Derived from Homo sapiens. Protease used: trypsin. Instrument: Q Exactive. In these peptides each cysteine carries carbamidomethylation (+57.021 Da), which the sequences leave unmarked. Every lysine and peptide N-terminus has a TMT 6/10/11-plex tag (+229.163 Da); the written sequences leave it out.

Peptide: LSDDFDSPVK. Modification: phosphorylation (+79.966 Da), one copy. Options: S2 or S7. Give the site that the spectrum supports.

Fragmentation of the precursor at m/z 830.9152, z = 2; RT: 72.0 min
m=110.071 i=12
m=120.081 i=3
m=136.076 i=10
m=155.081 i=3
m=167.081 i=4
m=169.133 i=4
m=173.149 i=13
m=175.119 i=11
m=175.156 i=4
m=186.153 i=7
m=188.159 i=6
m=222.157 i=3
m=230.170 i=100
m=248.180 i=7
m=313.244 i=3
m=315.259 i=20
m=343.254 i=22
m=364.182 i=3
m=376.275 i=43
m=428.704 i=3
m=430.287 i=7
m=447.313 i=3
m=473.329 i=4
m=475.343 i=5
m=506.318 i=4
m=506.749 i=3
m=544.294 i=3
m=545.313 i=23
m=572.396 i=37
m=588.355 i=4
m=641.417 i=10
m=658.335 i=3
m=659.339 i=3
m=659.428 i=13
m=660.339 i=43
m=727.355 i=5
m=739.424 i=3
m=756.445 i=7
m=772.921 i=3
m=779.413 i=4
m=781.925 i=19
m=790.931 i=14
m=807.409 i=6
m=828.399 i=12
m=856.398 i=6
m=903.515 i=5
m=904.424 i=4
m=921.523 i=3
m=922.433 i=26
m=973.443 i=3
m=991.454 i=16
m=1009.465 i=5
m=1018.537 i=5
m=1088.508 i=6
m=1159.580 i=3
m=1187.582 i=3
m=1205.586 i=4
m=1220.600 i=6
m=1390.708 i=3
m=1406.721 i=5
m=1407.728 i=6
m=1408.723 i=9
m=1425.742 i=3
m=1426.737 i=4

LSDDFDS[+79.9663]PVK, with S7 as the site. The assignment to S7 agrees with b3 at 545.313, b4 at 660.339 and b6 at 922.433, while the assignment to S2 does not.

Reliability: confident, 99%
Assigned peaks: 230.170 = intact tag; 660.339 = b4; 376.275 = y1; 572.396 = y3; 922.433 = b6; 545.313 = b3; 343.254 = b1; 315.259 = a1; 781.925 = prec-H3PO4^2; 991.454 = b7-H3PO4; 641.417 = y4-H3PO4; 430.287 = b2; 756.445 = y5-H3PO4; 807.409 = b5; 1088.508 = b8-H3PO4; 1220.600 = y9-H3PO4; 903.515 = y6-H3PO4; 1018.537 = y7-H3PO4; 475.343 = y2; 779.413 = a5; 904.424 = b6-H2O; 120.081 = Imm-F; 1187.582 = b9-H3PO4